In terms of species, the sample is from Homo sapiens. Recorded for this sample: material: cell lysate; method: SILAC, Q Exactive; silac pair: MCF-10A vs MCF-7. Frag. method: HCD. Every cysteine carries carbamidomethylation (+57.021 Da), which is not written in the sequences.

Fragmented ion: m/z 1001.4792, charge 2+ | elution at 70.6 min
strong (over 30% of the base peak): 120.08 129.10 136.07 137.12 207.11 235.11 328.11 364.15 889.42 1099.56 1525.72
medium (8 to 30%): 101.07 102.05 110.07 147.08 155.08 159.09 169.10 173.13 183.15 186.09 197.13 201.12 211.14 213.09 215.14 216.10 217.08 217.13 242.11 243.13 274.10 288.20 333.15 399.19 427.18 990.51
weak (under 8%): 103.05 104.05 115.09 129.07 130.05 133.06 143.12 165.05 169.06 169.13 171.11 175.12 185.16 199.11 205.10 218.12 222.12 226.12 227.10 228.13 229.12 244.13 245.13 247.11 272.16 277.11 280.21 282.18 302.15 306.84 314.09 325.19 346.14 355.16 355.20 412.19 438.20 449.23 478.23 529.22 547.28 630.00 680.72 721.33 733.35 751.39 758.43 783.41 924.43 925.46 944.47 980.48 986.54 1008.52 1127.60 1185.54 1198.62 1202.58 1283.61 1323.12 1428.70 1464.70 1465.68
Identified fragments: y4+ (478.23), y6+ (721.33), y8+ (889.42), y10+ (1099.56), y11+ (1198.62), y14+ (1525.72), b2+ (235.11), b3+ (364.15), y1-H2O+ (129.10), y2-NH3+ (201.12), b3-H2O+ (346.14), a2+ (207.11), int PAG (226.12), int LPA (282.18), int PDD (328.11), int PDDV (427.18), immonium E (102.05), immonium M (104.05), immonium F (120.08), immonium W (159.09)
Sequence: SFEIPDDVPLPAGWEMAK
Chance of being right: 99%
Calculated mass: 2000.9554 Da | Cleavages seen: 8 of 17 | Source protein: Transcriptional coactivator YAP1 (YAP1, P46937) | Protein positions: 164-181 | Taxon: Homo sapiens | Neutral mass: 2000.944 Da | Residues whose order the peaks leave open: S1-F2, P5-D7, P9-L10, P11-A12, G13-W14, E15-K18